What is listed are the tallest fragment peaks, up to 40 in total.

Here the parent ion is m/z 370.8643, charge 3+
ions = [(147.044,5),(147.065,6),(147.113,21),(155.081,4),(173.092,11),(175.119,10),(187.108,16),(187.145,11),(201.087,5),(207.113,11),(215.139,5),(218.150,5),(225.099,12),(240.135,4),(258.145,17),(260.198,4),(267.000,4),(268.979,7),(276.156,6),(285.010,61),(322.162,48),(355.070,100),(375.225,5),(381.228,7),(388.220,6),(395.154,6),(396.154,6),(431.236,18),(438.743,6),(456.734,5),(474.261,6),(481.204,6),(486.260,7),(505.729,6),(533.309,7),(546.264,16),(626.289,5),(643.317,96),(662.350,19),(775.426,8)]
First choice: YATLEERTK (0.99)
Modified residues: none | Formula: C48H79N13O17 | Share of listed intensity explained: 17% | Cleavages seen: 6 of 8 | Protein's organism: Bos taurus | Neutral mass: 1109.571 Da | Order taken from the database: E6-T8
Identified fragments:
ion	m/z
y1	147.113
a2	207.113
y6^2	388.220
b4-H2O	431.236
y7^2	438.743
y8^2	474.261
y4	533.309
y5	662.350
y6	775.426

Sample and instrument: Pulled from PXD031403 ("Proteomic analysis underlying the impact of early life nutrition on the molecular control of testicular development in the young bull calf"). The origin of the sample is Bos taurus. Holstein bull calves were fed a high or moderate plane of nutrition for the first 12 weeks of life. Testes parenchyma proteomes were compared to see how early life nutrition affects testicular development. Experimental condition: material: testes parenchyma. Proteolysis: trypsin. The measurements used Q Exactive as the mass spectrometer and HCD for fragmentation.